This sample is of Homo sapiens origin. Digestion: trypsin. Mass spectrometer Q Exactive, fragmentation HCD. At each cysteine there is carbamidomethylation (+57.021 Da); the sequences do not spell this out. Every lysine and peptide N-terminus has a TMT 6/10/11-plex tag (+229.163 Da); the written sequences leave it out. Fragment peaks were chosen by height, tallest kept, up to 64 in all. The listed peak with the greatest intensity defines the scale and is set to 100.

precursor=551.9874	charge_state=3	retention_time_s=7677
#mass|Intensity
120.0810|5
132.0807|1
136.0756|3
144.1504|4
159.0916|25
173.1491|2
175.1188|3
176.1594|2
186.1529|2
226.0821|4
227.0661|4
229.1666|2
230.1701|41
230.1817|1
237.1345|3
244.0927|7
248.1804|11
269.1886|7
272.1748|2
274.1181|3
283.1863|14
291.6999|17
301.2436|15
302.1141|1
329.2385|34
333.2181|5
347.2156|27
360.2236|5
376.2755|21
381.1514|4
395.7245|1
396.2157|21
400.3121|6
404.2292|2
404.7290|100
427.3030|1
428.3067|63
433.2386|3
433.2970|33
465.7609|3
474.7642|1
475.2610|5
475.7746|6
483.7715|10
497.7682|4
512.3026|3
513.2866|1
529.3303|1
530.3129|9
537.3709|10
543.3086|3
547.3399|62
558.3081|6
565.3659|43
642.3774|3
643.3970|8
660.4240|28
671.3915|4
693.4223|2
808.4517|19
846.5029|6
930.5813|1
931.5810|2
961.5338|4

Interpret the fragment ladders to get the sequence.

The precursor at m/z 551.9874 with charge 3+ has a neutral mass of 1652.940 Da.

y series (read from the C-terminus; start 19.018, water plus a proton):
y1 376.2755: +357.2577 = K(+229.16)
y2 433.2970: +57.0215 = G
y3 547.3399: +114.0429 = N
y4 660.4240: +113.0841 = L/I
y5 846.5029: +186.0789 = W
y6 961.5338: +115.0309 = D
End of the y ladder to MH+: 692.41 = residues left unassigned

b ladder, starting at 1.007 for a proton, read from the N-terminus:
b1 329.2385: +328.2312 = V with the terminal +229.16
b2 428.3067: +99.0682 = V
b3 565.3659: +137.0592 = H
b4 693.4223: +128.0564 = Q
b5 808.4517: +115.0294 = D

The peptide that matches is VVHQDWLNGK, with a calculated mass of 1652.940 Da. Telling L from I takes more than these masses.

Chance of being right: 99%
Peak identities:
m/z 159.0916: imm. W
m/z 230.1701: intact tag
m/z 237.1345: int VH
m/z 244.0927: int QD
m/z 274.1181: int DW-28
m/z 283.1863: b3^2+
m/z 301.2436: a1
m/z 302.1141: int DW
m/z 329.2385: b1
m/z 347.2156: b4^2+
m/z 376.2755: y1
m/z 381.1514: int HQD
m/z 395.7245: b5-18^2+
m/z 396.2157: b5-17^2+
m/z 400.3121: a2
m/z 404.7290: b5^2+
m/z 428.3067: b2
m/z 433.2970: y2
m/z 497.7682: b6^2+
m/z 529.3303: y3-18
m/z 530.3129: y3-17
m/z 537.3709: a3
m/z 547.3399: y3
m/z 565.3659: b3
m/z 643.3970: y4-17
m/z 660.4240: y4
m/z 693.4223: b4
m/z 808.4517: b5
m/z 846.5029: y5
m/z 961.5338: y6